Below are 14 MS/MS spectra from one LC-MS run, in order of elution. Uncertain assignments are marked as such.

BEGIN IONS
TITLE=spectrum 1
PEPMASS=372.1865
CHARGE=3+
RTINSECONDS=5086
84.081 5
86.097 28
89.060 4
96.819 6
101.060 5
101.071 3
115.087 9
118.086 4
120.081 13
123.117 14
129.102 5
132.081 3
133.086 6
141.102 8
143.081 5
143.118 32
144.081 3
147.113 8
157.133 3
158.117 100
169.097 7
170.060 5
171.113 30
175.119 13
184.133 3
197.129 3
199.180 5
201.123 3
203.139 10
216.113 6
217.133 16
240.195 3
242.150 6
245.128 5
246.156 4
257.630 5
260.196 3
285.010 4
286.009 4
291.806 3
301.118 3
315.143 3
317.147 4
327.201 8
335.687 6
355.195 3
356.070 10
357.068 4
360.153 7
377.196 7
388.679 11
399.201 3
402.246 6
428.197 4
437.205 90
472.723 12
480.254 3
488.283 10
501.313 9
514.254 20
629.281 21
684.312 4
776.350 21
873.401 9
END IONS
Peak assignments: internal AA-28 115.087; imm. F 120.081; internal AP-28 141.102; internal AA 143.081; a2 143.118; internal AP 169.097; b2 171.113; y1 175.119; internal PF-28 217.133; b3 242.150; internal PF 245.128; y2 246.156; y4^2+ 257.630; y7^3+ 291.806; y5^2+ 315.143; internal PFD 360.153; y3 377.196; y6^2+ 388.679; y7-18^2+ 428.197; y7^2+ 437.205; y8^2+ 472.723; y4 514.254; y5 629.281; y6 776.350; y7 873.401
Sequence: VAAPFDHMAR, high, 99%

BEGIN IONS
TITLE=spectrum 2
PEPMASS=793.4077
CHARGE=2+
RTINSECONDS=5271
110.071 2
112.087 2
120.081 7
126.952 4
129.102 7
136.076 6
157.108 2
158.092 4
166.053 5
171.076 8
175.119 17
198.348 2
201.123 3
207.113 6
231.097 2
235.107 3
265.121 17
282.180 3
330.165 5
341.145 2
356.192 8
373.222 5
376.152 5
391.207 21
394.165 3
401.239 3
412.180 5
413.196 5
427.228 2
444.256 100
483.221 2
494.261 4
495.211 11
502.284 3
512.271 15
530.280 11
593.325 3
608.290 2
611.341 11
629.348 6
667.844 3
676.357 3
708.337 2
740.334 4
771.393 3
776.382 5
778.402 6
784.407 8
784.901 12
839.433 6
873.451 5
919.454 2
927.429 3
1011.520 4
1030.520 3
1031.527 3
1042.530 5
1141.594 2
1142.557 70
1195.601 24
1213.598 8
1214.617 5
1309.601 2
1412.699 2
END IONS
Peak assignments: imm. R-17 112.087; imm. F 120.081; y1-18 157.108; y1-17 158.092; y1 175.119; a2 207.113; b2 235.107; y3-17 356.192; y3 373.222; b3 391.207; internal QDAP 412.180; y4-17 427.228; y4 444.256; y12-17^2+ 667.844; y12^2+ 676.357; parent-18^2+ 784.407; parent-17^2+ 784.901; y9 1011.520; b10 1142.557; y11 1195.601; b11 1213.598
Sequence: SFRPSPNLQDAPTR, fairly high, 90%

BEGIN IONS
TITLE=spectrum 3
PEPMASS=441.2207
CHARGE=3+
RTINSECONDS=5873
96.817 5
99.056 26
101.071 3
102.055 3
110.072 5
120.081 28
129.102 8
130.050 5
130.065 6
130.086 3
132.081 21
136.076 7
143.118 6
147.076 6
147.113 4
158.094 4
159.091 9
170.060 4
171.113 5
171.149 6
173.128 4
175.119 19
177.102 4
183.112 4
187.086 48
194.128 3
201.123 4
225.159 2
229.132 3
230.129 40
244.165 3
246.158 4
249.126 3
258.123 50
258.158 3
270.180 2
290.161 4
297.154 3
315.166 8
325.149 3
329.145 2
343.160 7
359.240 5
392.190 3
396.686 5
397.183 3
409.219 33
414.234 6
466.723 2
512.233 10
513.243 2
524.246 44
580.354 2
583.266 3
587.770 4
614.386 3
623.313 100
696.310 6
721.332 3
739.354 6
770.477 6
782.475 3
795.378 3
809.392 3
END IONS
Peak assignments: none made
Sequence: unknown

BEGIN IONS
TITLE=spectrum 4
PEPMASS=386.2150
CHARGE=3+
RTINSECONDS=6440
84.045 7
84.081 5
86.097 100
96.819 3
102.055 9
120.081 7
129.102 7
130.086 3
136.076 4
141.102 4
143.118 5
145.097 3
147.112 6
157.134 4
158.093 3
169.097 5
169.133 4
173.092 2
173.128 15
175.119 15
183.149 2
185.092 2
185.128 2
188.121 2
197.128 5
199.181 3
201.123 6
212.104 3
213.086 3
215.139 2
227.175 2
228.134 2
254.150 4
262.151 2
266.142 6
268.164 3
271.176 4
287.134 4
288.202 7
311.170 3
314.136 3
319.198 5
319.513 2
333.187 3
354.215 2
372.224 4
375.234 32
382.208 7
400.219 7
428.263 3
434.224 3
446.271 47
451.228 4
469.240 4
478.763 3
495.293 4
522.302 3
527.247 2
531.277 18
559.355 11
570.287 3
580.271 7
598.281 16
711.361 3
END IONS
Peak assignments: imm. E-18 84.045; imm. L/I 86.097; imm. E 102.055; a2 141.102; internal LA-28 157.134; y1-17 158.093; b2 169.097; internal PV-28 169.133; internal SL-28 173.128; y1 175.119; internal LA 185.128; y3^2+ 188.121; internal PV 197.128; internal SL 201.123; internal PVG 254.150; b3 268.164; y2-17 271.176; y2 288.202; internal PVGG 311.170; a5 354.215; y3 375.234; b5 382.208; y4-18 428.263; y4 446.271; b6-18 451.228; b6 469.240; internal PVGGSE 527.247; y5 559.355; a7 570.287; b7-18 580.271; b7 598.281; b8 711.361
Sequence: APVGGSELASLR, high, 99%

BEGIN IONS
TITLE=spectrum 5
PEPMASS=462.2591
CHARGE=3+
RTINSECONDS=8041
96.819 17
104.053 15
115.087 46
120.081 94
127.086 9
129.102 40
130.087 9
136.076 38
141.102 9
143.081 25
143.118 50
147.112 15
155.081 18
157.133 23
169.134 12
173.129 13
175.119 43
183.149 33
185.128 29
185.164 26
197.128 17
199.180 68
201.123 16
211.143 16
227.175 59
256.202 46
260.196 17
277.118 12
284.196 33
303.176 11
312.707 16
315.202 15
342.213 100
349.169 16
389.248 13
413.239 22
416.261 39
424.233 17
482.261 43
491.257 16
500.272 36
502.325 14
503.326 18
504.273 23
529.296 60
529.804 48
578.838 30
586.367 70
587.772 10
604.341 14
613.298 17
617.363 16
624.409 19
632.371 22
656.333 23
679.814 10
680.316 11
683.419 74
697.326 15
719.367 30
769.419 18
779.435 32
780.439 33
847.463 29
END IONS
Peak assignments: imm. M 104.053; a1 143.118; y1 175.119; a2 256.202; b2 284.196; y2 303.176; y6^2+ 342.213; b3 413.239; y3 416.261; b4-18 482.261; b4 500.272; y5 586.367; b5-18 613.298; y6 683.419
Sequence: [Carbamidomethyl]-LIESMAPGIIQR, medium, 70%

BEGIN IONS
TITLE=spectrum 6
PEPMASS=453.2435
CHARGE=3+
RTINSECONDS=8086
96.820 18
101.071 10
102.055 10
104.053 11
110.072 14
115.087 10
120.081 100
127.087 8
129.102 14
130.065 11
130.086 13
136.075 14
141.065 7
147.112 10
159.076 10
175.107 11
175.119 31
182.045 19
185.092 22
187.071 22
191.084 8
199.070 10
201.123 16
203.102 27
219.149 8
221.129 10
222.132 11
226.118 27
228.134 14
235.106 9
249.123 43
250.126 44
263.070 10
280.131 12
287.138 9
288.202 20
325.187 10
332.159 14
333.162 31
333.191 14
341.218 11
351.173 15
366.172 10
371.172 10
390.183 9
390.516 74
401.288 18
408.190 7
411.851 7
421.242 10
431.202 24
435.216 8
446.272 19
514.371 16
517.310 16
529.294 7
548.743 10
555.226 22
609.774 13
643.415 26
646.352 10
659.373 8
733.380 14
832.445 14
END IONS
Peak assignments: imm. Q 101.071; imm. E 102.055; a2 159.076; y1 175.119; b2 187.071; y3 333.191; y4 446.272; y5 517.310; y6 646.352; y7 733.380; y8 832.445
Sequence: GELPQVSEALASR as its M+1 isotope, fairly high, 90%

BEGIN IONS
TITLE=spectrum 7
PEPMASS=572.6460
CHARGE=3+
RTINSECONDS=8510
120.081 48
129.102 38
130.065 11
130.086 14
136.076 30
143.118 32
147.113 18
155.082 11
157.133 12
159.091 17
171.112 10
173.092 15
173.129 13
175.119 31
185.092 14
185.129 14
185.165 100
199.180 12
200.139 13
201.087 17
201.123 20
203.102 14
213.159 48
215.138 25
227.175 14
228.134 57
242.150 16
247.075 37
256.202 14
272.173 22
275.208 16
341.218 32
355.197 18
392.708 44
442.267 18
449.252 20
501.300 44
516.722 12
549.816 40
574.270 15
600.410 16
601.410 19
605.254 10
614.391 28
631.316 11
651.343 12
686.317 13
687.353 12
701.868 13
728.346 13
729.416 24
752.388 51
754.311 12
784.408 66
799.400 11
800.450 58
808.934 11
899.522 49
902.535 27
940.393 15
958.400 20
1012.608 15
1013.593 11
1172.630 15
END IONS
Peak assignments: y1-18 129.102; y1-17 130.086; y1 147.113; a2 185.165; b2 213.159; y4-18^2+ 242.150; y2 275.208; internal PEK 355.197; y4 501.300; y5 614.391; y11^2+ 651.343; b6-18 686.317; y12^2+ 701.868; y6 729.416; y13^2+ 752.388; b7-18 799.400; y7 800.450; y14^2+ 808.934; y8 899.522; y9 1012.608; y10 1172.630
Sequence: VLTTEC[Carbamidomethyl]IVADLPEKK, high, 99%

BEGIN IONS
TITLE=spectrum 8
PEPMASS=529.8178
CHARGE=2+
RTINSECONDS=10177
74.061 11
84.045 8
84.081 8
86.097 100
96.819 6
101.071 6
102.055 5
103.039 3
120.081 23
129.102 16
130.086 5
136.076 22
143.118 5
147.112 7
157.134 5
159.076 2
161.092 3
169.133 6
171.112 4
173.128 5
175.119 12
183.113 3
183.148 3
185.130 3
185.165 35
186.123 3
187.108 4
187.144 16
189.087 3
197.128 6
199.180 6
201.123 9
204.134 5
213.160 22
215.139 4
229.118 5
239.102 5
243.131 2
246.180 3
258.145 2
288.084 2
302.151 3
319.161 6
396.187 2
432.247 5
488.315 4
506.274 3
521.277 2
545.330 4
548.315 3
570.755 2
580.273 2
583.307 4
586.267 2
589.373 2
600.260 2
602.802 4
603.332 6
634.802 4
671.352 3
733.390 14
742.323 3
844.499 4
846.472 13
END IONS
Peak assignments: imm. K-17 84.081; imm. L/I 86.097; y1-18 129.102; y1-17 130.086; internal IG-28 143.118; y1 147.112; internal IG 171.112; a2 185.165; b2 213.160; internal IGM 302.151; y2 319.161; y3 432.247; y4 545.330; y6 733.390; y7 846.472
Sequence: VLIGMLLD[Carbamidomethyl]K, medium, 65%; alternatively VLIGMLLDK[Carbamidomethyl], very low, 5%
The peaks do not settle the modification site.

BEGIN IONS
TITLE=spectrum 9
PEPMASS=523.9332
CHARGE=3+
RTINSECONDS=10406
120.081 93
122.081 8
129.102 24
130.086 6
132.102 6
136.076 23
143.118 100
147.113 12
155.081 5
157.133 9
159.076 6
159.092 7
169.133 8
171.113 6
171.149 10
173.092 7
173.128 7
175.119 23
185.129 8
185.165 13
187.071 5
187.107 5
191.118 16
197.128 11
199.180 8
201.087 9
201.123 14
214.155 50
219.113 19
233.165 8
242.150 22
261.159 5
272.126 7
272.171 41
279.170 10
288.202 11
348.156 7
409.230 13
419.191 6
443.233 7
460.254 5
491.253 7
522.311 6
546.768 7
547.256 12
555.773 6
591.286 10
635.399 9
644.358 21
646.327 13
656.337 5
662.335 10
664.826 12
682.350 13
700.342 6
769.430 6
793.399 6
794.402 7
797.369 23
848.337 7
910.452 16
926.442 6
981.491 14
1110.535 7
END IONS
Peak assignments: imm. F 120.081; a1 143.118; internal AL-28 157.133; b1 171.113; internal AE-28 173.092; y1 175.119; internal AL 185.129; internal AF-28 191.118; internal AE 201.087; a2 214.155; internal AF 219.113; b2 242.150; internal AEA 272.126; y2 272.171; internal FAE 348.156; y3 409.230; internal AFAE 419.191; b4 460.254; y8^2+ 491.253; y4 522.311; y9-18^2+ 546.768; y9-17^2+ 547.256; y9^2+ 555.773; y10^2+ 591.286; y11^2+ 664.826; y5 682.350; y12^2+ 700.342; y6 797.369; y7 910.452; y8 981.491; y9 1110.535
Sequence: [Carbamidomethyl]-LAFAEALDC[Carbamidomethyl]LHPR, fairly high, 85%

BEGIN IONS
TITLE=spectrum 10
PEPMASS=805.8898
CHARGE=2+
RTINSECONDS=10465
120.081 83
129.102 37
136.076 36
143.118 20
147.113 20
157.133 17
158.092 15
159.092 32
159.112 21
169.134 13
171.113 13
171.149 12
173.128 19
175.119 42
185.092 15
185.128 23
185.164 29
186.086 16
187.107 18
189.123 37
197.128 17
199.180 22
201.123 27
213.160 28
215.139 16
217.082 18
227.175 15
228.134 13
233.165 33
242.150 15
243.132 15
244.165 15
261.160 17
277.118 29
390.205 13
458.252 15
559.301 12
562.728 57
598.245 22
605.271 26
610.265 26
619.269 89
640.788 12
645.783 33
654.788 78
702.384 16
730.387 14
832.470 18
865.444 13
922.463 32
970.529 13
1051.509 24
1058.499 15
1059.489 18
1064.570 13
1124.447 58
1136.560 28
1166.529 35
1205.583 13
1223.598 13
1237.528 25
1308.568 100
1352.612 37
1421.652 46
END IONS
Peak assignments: imm. F 120.081; y2-18 171.113; y2 189.123; b2 217.082; internal FEL 390.205; b10^2+ 562.728; b11-18^2+ 610.265; b11^2+ 619.269; b12-18^2+ 645.783; b12^2+ 654.788; b10 1124.447; b11 1237.528; b12 1308.568; b13 1421.652
Sequence: SESSDRADFELALVA as its M+1 isotope, medium, 75%

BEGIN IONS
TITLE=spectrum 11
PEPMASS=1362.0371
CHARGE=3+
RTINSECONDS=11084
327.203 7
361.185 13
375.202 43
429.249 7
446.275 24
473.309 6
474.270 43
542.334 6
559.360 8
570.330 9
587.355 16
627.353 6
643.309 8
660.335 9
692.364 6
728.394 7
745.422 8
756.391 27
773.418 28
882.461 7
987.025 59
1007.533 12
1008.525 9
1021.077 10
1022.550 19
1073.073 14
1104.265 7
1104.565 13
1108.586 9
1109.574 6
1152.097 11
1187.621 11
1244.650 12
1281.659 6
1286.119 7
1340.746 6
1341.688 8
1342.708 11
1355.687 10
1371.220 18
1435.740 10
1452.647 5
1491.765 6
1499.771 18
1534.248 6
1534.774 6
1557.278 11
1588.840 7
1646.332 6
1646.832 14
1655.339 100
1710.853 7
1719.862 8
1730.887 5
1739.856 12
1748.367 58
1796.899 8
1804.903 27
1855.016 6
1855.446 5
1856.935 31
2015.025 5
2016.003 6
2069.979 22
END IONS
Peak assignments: internal NVL 327.203; internal FNV 361.185; b3 375.202; a4 446.275; y4 473.309; b4 474.270; a5 559.360; b5-17 570.330; b5 587.355; b6-17 627.353; y13^2+ 728.394; a7 745.422; b7-17 756.391; b7 773.418; y20^2+ 1109.574; y12 1340.746; b12 1341.688; y28-18^2+ 1491.765; y34-18^2+ 1796.899; y35^2+ 1855.446; b35^2+ 1856.935
Sequence: IFNVLGEPVDEQGPVNASATAPIH[Oxidation]RDAPNLTELETKPK, very low, 10%; alternatively IFNVLGEPVDEQGPVNASATAP[Oxidation]IHRDAPNLTELETKPK, very low, 10%; alternatively IFNVLGEPVDEQGP[Oxidation]VNASATAPIHRDAPNLTELETKPK, very low, 10%
The peaks do not settle the modification site.

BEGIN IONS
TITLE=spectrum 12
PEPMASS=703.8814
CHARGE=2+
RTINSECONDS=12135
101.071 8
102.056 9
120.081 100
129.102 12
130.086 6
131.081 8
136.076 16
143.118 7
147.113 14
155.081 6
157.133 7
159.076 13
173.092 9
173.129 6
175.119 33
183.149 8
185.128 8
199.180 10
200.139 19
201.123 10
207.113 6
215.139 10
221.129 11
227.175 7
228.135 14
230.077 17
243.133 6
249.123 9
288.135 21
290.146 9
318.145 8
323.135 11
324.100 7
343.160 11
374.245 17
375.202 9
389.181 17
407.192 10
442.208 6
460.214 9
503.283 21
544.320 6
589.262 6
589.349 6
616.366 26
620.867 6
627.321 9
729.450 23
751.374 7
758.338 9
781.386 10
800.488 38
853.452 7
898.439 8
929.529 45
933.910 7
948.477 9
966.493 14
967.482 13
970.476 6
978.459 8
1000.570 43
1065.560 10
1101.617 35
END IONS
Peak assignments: imm. E 102.056; imm. F 120.081; y1-18 129.102; y1-17 130.086; a2 131.081; y1 147.113; internal TA-18 155.081; internal AL-28 157.133; b2 159.076; internal TA 173.092; internal AL 185.128; internal LL-28 199.180; internal NL-28 200.139; internal LQ[Deamidated]-28 215.139; internal FT-28 221.129; internal LL 227.175; internal NL 228.135; internal LQ[Deamidated] 243.133; internal FT 249.123; b3-18 288.135; b4-18 389.181; b4 407.192; b5-18 460.214; y4 503.283; b6-18 589.262; y5 616.366; y6 729.450; y7 800.488; y8 929.529; y9 1000.570; y10 1101.617
Sequence: ASFTAEALLQ[Deamidated]NLK, fairly high, 90%; alternatively ASFTAEALLQN[Deamidated]LK, very low, 5%
The peaks do not settle the modification site.

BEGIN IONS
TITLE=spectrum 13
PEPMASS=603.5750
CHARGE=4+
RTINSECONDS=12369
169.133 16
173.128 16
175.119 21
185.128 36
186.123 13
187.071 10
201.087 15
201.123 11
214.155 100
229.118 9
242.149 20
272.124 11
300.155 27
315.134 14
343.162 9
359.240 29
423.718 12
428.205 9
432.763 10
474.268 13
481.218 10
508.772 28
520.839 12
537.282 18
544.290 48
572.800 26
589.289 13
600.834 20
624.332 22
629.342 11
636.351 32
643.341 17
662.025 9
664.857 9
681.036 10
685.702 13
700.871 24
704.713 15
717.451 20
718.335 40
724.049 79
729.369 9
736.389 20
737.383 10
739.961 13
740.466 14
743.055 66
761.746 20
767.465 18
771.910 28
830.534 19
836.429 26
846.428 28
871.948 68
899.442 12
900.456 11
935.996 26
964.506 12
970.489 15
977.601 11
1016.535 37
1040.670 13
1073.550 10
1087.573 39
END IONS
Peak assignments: y1 175.119; b2 185.128; internal DA 187.071; internal AE 201.087; internal LD-28 201.123; internal LD 229.118; internal IAG 242.149; internal AEA 272.124; b3 300.155; internal AEAA 343.162; y3 359.240; y7^2+ 423.718; y4 474.268; y9^2+ 508.772; y10^2+ 544.290; y5 589.289; y11^2+ 600.834; y12^2+ 636.351; y18^3+ 643.341; y19^3+ 681.036; y13^2+ 700.871; y20^3+ 704.713; y6 718.335; y14^2+ 736.389; y21^3+ 743.055; y15^2+ 771.910; y16^2+ 836.429; y7 846.428; y17^2+ 871.948; y18^2+ 964.506; y9 1016.535; y10 1087.573
Sequence: ALDAIK[Carbamidomethyl]AEAAEAIAGLKEDDAIR, low, 55%; alternatively ALD[Carbamidomethyl]AIKAEAAEAIAGLKEDDAIR, very low, 5%
The peaks do not settle the modification site.

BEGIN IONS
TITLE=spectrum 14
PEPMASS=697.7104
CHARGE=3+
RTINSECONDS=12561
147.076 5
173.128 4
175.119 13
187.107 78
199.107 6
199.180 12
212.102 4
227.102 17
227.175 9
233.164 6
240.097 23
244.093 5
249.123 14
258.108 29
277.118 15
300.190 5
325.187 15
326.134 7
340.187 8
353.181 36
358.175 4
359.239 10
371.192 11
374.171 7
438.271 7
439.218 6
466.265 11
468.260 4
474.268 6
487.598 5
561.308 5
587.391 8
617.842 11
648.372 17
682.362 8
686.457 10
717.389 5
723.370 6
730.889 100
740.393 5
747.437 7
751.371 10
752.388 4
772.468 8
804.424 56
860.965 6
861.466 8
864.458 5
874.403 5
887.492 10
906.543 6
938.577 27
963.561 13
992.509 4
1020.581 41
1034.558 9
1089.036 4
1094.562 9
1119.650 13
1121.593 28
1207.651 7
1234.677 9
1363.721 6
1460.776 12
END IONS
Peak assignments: y1 175.119; internal PE-28 199.107; internal II-28 199.180; internal PE 227.102; internal II 227.175; b2-18 240.097; b2 258.108; internal PEI 340.187; b3-18 353.181; y3 359.239; b3 371.192; internal FPE 374.171; b4-18 466.265; y4 474.268; y10^2+ 617.842; y11^2+ 682.362; y12^2+ 730.889; y6 772.468; y13^2+ 804.424; y14^2+ 860.965; y14^2+ isotope 861.466; y7 887.492; y8 1034.558; y9 1121.593; y10 1234.677; y11 1363.721; y12 1460.776
Sequence: EQIIFPEISFDK[Carbamidomethyl]IDAIR, medium, 70%

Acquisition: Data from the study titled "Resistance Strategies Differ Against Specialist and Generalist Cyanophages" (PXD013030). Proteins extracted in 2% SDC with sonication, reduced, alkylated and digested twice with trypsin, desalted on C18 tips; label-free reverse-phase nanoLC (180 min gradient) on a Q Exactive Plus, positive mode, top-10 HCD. Experimental condition: organism: Synechococcus; treatment: cyanophage infection. Digestion protease: trypsin. Spectra were acquired by HCD fragmentation.